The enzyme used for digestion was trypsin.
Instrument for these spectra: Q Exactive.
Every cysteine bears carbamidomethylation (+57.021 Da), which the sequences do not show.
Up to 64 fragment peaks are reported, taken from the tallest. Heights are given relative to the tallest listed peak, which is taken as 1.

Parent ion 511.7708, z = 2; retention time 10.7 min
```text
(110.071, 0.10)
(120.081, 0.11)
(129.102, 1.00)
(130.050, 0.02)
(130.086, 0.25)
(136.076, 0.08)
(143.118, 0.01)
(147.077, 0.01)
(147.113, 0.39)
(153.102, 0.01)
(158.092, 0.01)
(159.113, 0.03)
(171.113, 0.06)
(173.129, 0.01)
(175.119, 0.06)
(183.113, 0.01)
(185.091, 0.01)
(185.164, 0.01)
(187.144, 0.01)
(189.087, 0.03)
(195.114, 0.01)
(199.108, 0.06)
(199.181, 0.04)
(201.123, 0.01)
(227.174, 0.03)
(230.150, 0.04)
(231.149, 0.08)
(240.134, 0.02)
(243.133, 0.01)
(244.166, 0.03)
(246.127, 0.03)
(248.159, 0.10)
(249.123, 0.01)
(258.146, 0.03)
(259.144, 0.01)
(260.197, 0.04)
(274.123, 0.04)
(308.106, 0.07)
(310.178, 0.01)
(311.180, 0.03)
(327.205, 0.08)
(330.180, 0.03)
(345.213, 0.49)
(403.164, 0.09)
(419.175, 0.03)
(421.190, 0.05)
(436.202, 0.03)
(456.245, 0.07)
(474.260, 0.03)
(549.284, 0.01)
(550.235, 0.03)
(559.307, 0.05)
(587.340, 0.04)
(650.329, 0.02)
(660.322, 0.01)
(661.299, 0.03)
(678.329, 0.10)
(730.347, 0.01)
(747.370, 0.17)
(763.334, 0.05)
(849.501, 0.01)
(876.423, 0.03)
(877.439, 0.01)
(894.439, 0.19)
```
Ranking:
1. KFCLEPTK | 99%
Mass error: +0.4 ppm; Bond coverage: 7 of 7; Measured neutral mass: 1021.527 Da
Fragment assignments: y1 +K at 147.113, y2 +T at 248.159, y3 +P at 345.213, y4 +E at 474.260, y5 +L at 587.340, y6 +C at 747.370, y7 +F at 894.439, b3 +KFC at 436.202, b4 +L at 549.284, b5 +E at 678.329, b7 +PT at 876.423, y1-18 at 129.102, y1-17 at 130.086, y2-18 at 230.150, y3-18 at 327.205, y4-18 at 456.245, y6-17 at 730.347, b2-17 at 259.144, b3-17 at 419.175, b5-18 at 660.322, b5-17 at 661.299, a5 at 650.329, int(PT-28) at 171.113, int(PT) at 199.108, int(LE) at 243.133, int(CL-28) at 246.127, int(CL) at 274.123, int(FC) at 308.106, int(CLE) at 403.164, int(FCL) at 421.190, int(FCLE) at 550.235, F immonium at 120.081